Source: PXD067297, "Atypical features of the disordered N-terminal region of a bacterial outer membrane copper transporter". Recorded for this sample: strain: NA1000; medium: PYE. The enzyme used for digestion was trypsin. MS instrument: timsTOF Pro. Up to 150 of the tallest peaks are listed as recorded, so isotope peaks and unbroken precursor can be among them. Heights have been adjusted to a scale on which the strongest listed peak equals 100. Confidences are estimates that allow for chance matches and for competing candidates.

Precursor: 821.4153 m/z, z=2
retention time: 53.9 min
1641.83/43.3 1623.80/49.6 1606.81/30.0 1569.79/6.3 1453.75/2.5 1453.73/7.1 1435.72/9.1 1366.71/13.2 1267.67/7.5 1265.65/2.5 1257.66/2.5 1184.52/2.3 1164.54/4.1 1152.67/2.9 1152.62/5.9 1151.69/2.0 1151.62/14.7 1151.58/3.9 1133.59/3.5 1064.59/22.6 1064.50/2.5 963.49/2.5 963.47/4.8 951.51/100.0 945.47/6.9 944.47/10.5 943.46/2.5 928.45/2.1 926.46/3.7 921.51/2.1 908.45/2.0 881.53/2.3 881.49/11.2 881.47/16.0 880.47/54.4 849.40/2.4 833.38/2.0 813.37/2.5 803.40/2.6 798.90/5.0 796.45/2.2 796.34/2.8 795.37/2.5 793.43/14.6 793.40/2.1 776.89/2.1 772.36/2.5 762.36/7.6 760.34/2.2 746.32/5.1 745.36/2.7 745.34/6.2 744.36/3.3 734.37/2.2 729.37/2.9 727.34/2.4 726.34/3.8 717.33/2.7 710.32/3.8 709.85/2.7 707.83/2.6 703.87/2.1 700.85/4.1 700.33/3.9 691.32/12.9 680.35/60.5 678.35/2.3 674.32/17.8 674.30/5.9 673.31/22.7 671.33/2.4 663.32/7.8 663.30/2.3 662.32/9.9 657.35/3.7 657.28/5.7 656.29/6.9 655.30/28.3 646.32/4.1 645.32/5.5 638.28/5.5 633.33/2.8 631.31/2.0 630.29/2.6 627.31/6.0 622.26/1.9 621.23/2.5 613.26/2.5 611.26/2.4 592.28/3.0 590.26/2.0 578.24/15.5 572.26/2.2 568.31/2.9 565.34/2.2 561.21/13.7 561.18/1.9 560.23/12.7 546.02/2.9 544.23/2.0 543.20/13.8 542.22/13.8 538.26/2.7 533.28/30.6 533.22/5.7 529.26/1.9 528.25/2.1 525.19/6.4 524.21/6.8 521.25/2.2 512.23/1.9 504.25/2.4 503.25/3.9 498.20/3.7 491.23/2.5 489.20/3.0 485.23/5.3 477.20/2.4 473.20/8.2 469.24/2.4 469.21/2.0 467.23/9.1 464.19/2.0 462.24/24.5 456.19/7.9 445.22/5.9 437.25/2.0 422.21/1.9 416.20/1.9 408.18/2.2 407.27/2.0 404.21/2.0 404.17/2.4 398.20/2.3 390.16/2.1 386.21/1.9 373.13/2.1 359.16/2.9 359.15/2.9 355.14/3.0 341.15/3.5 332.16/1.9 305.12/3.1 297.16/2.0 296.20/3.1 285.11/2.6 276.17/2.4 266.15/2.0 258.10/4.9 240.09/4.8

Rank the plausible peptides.
STSTNSIASIFAWTR - 99%

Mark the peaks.
- y8, 951.51
- y5, 680.35
- y7, 880.47
- prec, 1641.83
- y4, 533.28
- y3, 462.24
- b7-H2O, 673.31
- y9, 1064.59
- b7-H2O isotope, 674.32
- y7 isotope, 881.47
- b6, 578.24
- y10, 1151.62
- y6, 793.43
- b6-NH3, 561.21
- y12, 1366.71
- b7, 691.32
- b6-H2O, 560.23
- b10-H2O, 944.47
- y13-H2O, 1435.72
- b5-H2O, 473.20
- b8, 762.36
- b10-H2O isotope, 945.47
- b8-NH3, 745.34
- y10 isotope, 1152.62
- y3-NH3, 445.22
- b7-NH3, 674.30
- y10-H2O, 1133.59
- b8-H2O, 744.36
- b4-H2O, 359.16
- y11^2+, 633.33
- b8-H2O isotope, 745.36
- y11, 1265.65
- y13, 1453.75
- y2, 276.17
- internal TSTN, 404.17
- b9, 849.40
- a8, 734.37
- internal STNS, 390.16